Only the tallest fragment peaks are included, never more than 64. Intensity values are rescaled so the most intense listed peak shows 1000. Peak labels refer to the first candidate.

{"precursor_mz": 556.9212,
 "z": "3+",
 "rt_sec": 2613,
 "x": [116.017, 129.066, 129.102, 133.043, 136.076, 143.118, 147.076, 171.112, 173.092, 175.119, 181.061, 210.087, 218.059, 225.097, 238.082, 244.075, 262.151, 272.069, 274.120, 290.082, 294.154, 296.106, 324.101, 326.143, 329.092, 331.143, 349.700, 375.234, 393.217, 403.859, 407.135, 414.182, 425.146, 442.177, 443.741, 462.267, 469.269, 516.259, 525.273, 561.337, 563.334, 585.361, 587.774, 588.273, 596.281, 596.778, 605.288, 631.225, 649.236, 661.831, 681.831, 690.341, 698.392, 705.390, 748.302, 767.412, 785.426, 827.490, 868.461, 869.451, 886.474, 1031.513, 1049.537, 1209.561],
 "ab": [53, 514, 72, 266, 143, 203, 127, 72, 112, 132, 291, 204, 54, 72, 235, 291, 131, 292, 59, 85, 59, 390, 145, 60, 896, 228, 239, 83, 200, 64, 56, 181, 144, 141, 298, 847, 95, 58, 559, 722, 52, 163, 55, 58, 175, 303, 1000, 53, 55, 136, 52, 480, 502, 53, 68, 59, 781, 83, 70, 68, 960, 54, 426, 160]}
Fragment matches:
m/z 175.119: y1
m/z 262.151: y2
m/z 375.234: y3
m/z 462.267: y4
m/z 561.337: y5
m/z 698.392: y6
m/z 349.700: y6++
m/z 785.426: y7
m/z 393.217: y7++
m/z 886.474: y8
m/z 443.741: y8++
m/z 1049.537: y9
m/z 525.273: y9++
m/z 1209.561: y10
m/z 605.288: y10++
m/z 661.831: y11++
m/z 690.341: y12++
m/z 290.082: b2
m/z 767.412: y7-H2O
m/z 868.461: y8-H2O
m/z 869.451: y8-NH3
m/z 596.281: y10-H2O++
m/z 596.778: y10-NH3++
m/z 681.831: y12-NH3++
m/z 272.069: b2-H2O
m/z 329.092: b3-H2O
m/z 442.177: b4-H2O
m/z 143.118: internal-GL-CO
m/z 171.112: internal-GL
m/z 218.059: internal-C(+57.02)G
m/z 225.097: internal-SH
m/z 274.120: internal-LC(+57.02)
m/z 296.106: internal-C(+57.02)Y-CO
m/z 324.101: internal-C(+57.02)Y
m/z 326.143: internal-TSH
m/z 331.143: internal-C(+57.02)GL
m/z 407.135: internal-C(+57.02)YT-H2O
m/z 425.146: internal-C(+57.02)YT
m/z 133.043: imm. C(cam)
m/z 136.076: imm. Y
Ranking:
- EC(+57.02)GLC(+57.02)YTSHVSLSR	99%
PTMs: carbamidomethylation on C2 and carbamidomethylation on C5; Molecular formula: C68H109N21O24S2; Theoretical neutral mass: 1667.7396 Da; Mass error: +1.3 ppm; Intensity explained: 79%; Backbone bonds with an ion: 12 of 13

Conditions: Biological source: Homo sapiens. Sample conditions: strain: U2OS; treatment: untreated; time: 0 h; extract: His10-SUMO-2 conjugate purification (denaturing). Peptides were generated by digestion with trypsin. Fragmentation was carried out by HCD.